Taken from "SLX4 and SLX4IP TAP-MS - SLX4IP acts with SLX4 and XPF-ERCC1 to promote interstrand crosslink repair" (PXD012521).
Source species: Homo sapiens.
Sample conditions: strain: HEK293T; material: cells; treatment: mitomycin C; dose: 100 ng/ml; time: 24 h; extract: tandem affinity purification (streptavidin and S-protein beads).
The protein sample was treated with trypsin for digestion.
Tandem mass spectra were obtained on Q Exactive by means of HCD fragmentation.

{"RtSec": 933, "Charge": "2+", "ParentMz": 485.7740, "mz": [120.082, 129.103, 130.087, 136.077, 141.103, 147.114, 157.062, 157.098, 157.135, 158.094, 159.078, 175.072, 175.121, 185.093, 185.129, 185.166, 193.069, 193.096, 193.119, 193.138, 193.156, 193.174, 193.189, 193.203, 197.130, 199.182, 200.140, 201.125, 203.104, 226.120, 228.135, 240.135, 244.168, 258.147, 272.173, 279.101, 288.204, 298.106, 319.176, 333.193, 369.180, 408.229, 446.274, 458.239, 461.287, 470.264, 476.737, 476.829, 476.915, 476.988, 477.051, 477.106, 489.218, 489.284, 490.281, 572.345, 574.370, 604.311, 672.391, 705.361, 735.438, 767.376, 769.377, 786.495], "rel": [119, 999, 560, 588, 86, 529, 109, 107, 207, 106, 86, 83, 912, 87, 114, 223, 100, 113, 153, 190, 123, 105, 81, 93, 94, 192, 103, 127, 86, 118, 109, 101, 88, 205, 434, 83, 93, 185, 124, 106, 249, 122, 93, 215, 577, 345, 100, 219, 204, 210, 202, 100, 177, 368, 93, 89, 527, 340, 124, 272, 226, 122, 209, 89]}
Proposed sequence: [Gln->pyro-Glu]-QGEVLASRK [high, 95%]
Mods: cyclisation to pyroglutamate on the N-terminus
Mass error: +9.4 ppm
Bond coverage: 4 of 8
Source protein: Condensin-2 complex subunit H2 (NCAPH2, Q6IBW4)
Location: 169-177
Stretches of unproven order: Q1-E3, A6-R8
Labelled peaks:
ion	m/z
y1-H2O	129.103
y1-NH3	130.087
y1	147.114
b3	298.106
y4	461.287
y5	574.370